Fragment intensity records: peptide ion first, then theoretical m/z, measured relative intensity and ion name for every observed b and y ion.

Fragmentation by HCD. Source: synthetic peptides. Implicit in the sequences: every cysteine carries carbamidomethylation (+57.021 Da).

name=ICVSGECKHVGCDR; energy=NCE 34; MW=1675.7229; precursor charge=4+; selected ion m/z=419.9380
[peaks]
175.119 / 41 <y1>; 274.122 / 7 <b2>; 290.146 / 3 <y2>; 344.488 / 3 <y8^3>; 372.166 / 10 <y6^2>; 406.510 / 5 <y10^3>
435.521 / 12 <y11^3>; 436.214 / 4 <y7^2>; 450.177 / 6 <y3>; 507.198 / 63 <y4>; 516.229 / 26 <y8^2>; 521.887 / 5 <y13^3>
580.750 / 4 <y9^2>; 606.266 / 38 <y5>; 609.261 / 24 <y10^2>; 652.777 / 100 <y11^2>; 702.311 / 6 <y12^2>; 743.325 / 48 <y6>
871.420 / 11 <y7>

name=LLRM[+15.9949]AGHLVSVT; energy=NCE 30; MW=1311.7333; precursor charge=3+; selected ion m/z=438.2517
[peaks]
110.071 / 4 <Imm-H>; 120.066 / 83 <y1>; 219.134 / 1 <y2>; 227.175 / 1 <b2>; 329.689 / 1 <b6^2>; 383.277 / 2 <b3>
398.218 / 100 <b7^2>; 454.760 / 78 <b8^2>; 504.295 / 34 <b9^2>; 547.811 / 30 <b10^2>; 597.345 / 2 <b11^2>; 601.349 / 1 <b5>
658.370 / 6 <b6>; 795.429 / 18 <b7>; 908.513 / 2 <b8>

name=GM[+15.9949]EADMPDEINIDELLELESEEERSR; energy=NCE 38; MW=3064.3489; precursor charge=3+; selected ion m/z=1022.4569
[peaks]
175.119 / 22 <y1>; 205.064 / 68 <b2>; 209.630 / 2 <y3^2>; 262.151 / 21 <y2>; 334.107 / 51 <b3>; 338.672 / 2 <y5^2>
405.144 / 13 <b4>; 418.252 / 20 <y3>; 446.710 / 9 <y7^2>; 520.171 / 11 <b5>; 547.295 / 20 <y4>; 567.773 / 9 <y9^2>
632.294 / 4 <y10^2>; 651.211 / 4 <b6>; 676.337 / 9 <y5>; 688.836 / 7 <y11^2>; 745.378 / 17 <y12^2>; 805.380 / 2 <y6>
809.900 / 77 <y13^2>; 867.413 / 16 <y14^2>; 892.412 / 22 <y7>; 923.955 / 15 <y15^2>; 980.977 / 23 <y16^2>; 1021.454 / 9 <y8>
1037.519 / 24 <y17^2>; 1102.040 / 49 <y18^2>; 1134.539 / 14 <y9>; 1159.553 / 17 <y19^2>; 1208.080 / 100 <y20^2>; 1263.581 / 9 <y10>
1273.600 / 26 <y21^2>; 1331.113 / 9 <y22^2>; 1366.632 / 5 <y23^2>; 1376.665 / 6 <y11>; 1431.153 / 4 <y24^2>; 1489.749 / 6 <y12>
1618.792 / 7 <y13>

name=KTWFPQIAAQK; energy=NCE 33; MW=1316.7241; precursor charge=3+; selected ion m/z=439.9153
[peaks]
147.113 / 82 <y1>; 230.150 / 12 <b2>; 275.171 / 29 <y2>; 346.208 / 40 <y3>; 378.224 / 14 <y7^2>; 416.229 / 9 <b3>
417.246 / 100 <y4>; 530.330 / 50 <y5>; 563.298 / 85 <b4>; 658.388 / 10 <y6>; 788.409 / 22 <b6>

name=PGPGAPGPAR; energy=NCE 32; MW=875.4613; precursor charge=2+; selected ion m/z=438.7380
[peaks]
155.081 / 29 <b2>; 175.119 / 7 <y1>; 249.145 / 7 <y5^2>; 252.134 / 2 <b3>; 284.664 / 2 <y6^2>; 309.156 / 6 <b4>
343.209 / 2 <y3>; 361.701 / 50 <y8^2>; 380.193 / 18 <b5>; 390.212 / 3 <y9^2>; 400.230 / 4 <y4>; 497.283 / 100 <y5>
568.320 / 11 <y6>; 625.342 / 29 <y7>; 722.394 / 22 <y8>; 779.416 / 50 <y9>

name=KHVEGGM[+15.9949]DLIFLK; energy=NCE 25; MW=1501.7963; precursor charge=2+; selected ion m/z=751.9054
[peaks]
147.113 / 9 <y1>; 260.197 / 9 <y2>; 266.161 / 11 <b2>; 365.230 / 10 <b3>; 407.265 / 8 <y3>; 494.272 / 4 <b4>
548.776 / 3 <b10^2>; 622.311 / 10 <b11^2>; 633.433 / 4 <y5>; 678.853 / 12 <b12^2>; 687.858 / 100 <y12^2>; 870.377 / 4 <b8>
1009.539 / 8 <y9>; 1096.546 / 9 <b10>; 1138.581 / 12 <y10>; 1237.650 / 20 <y11>; 1243.614 / 4 <b11>

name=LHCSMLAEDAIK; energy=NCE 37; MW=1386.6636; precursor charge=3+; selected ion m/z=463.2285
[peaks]
147.113 / 46 <y1>; 251.150 / 100 <b2>; 260.197 / 34 <y2>; 331.234 / 25 <y3>; 411.181 / 49 <b3>; 446.261 / 32 <y4>
498.213 / 47 <b4>; 575.304 / 33 <y5>; 629.253 / 30 <b5>; 646.341 / 66 <y6>; 742.337 / 5 <b6>; 759.425 / 13 <y7>

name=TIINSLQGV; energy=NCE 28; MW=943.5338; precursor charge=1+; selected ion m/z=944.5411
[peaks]
118.086 / 3 <y1>; 215.139 / 70 <b2>; 303.166 / 72 <y3>; 328.223 / 37 <b3>; 442.266 / 37 <b4>; 503.282 / 15 <y5>
529.298 / 100 <b5>; 617.325 / 20 <y6>; 642.382 / 54 <b6>; 730.409 / 25 <y7>; 770.441 / 31 <b7>; 827.462 / 24 <b8>

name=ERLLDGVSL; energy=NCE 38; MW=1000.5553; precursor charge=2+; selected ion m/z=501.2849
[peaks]
132.102 / 69 <y1>; 219.134 / 95 <y2>; 286.151 / 12 <b2>; 318.202 / 1 <y3>; 342.687 / 1 <b6^2>; 399.235 / 7 <b3>
435.738 / 3 <b8^2>; 512.319 / 9 <b4>; 627.346 / 69 <b5>; 684.367 / 100 <b6>; 783.436 / 25 <b7>; 870.468 / 7 <b8>